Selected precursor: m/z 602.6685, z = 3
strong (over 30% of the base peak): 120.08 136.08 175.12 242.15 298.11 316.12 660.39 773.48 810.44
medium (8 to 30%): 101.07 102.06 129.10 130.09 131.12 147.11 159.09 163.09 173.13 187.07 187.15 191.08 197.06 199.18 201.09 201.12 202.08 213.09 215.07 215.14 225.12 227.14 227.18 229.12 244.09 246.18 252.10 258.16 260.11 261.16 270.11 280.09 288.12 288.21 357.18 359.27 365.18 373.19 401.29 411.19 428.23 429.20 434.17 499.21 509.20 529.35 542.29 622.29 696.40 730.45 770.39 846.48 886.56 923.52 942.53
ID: LQWVNELINSSYLVK, almost certain, 99%
Modified residues: none
Elemental formula: C84H132N20O24
Calculated monoisotopic mass: 1804.9723 Da
Bond coverage: 9 of 14
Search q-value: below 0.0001
From protein: Vacuolar transporter chaperone (VTC3, A0A1D8PSJ6)
Position in protein: 440-454
Protein's organism: Candida albicans
Precursor neutral mass: 1804.984 Da
Fragment ions:
- 101.07: imm(Q)
- 102.06: imm(E)
- 129.10: y1-H2O
- 130.09: y1-NH3
- 136.08: imm(Y)
- 147.11: y1
- 159.09: imm(W)
- 225.12: b2-NH3
- 242.15: b2
- 246.18: y2
- 359.27: y3
- 428.23: b3
- 696.40: y6
- 770.39: b6
- 810.44: y7
- 923.52: y8

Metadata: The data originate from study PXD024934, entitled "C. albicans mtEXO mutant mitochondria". The material is from Candida albicans. The sample: material: isolated mitochondria; extract: FASP trypsin digest. Digestion: trypsin. Data were collected with HCD fragmentation on LTQ Orbitrap Elite.